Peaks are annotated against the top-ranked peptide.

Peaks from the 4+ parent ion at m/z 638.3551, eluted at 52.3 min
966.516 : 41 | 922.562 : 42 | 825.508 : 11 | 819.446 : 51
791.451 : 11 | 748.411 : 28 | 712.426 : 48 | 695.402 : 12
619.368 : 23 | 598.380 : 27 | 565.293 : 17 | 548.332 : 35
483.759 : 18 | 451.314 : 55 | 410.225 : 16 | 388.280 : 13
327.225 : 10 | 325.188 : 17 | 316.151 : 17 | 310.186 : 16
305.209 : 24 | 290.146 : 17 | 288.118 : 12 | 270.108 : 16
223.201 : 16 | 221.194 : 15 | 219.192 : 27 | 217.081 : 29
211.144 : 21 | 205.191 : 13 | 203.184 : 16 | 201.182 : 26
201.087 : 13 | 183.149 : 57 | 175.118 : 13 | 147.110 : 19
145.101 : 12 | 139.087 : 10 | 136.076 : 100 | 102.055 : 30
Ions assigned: y1 +K[+304.2054] at 451.31, y2 +F at 598.38, y3 +N at 712.43, y4 +I at 825.51, y5 +P at 922.56, b2 +K[+304.2054]D at 548.33, b3 +A at 619.37, b3^2 at 310.19, b4 +E at 748.41, b5 +A at 819.45, b5^2 at 410.23, b6 +F at 966.52, b6^2 at 483.76, b7^2 +Y at 565.29, y3-NH3 at 695.40, a5 at 791.45, internal-LP-CO at 183.15, internal-AE at 201.09, internal-LP at 211.14, internal-SE at 217.08, internal-ASE-H2O at 270.11, internal-ASE at 288.12, internal-PIN at 325.19, Imm-E at 102.06, Imm-Y at 136.08, tag ion at 305.21
Putative peptide: K[+304.2054]DAEAFYASEVLPINFK[+304.2054]
Match confidence: 85%
Other possibilities: [+304.2054]-KDAEAFYASEVLPINFK[+304.2054] - 10%
The fragments leave the site open.
Modified residues: an iTRAQ 8-plex tag on K1 and an iTRAQ 8-plex tag on K17 | Monoisotopic mass: 2549.3991 Da | Precursor mass error: -3.1 ppm | Share of listed intensity explained: 77% | Cleavages seen: 11 of 16 | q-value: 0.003 | Observed mass: 2549.391 Da | Residues the ladder does not order: K1-D2, A8-L12

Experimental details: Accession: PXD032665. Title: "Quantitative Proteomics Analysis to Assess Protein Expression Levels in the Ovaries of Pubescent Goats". The origin of the sample is Capra hircus. The peptides come from proteins digested with trypsin. The instrument used was Q Exactive HF.